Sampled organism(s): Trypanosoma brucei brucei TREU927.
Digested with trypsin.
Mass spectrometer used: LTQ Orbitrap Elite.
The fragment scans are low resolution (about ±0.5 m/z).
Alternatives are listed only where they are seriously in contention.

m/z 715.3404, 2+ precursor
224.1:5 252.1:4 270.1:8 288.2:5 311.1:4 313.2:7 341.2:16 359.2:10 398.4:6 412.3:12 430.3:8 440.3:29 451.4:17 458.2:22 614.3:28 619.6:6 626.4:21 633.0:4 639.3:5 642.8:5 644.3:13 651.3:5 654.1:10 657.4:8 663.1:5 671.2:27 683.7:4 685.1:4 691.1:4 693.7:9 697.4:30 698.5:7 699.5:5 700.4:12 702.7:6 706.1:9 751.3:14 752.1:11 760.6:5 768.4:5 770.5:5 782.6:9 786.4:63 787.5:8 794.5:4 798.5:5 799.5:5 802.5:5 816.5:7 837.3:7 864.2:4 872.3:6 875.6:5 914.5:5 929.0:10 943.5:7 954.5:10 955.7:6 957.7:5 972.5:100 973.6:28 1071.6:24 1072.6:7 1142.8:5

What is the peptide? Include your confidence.
ESAAVWATYFER, secure

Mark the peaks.
- 451.4: y3
- 614.3: y4
- 786.4: y6
- 972.5: y7
- 1071.6: y8
- 288.2: b3
- 359.2: b4
- 458.2: b5
- 644.3: b6
- 816.5: b8
- 768.4: y6-H2O
- 954.5: y7-H2O
- 270.1: b3-H2O
- 341.2: b4-H2O
- 440.3: b5-H2O
- 626.4: b6-H2O
- 798.5: b8-H2O
- 430.3: a5
- 697.4: b7-H2O or y5-H2O
- 787.5: y6 13C
- 955.7: y7-H2O 13C
- 973.6: y7 13C
- 1072.6: y8 13C

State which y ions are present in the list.
y3, y4, y6, y7 and y8.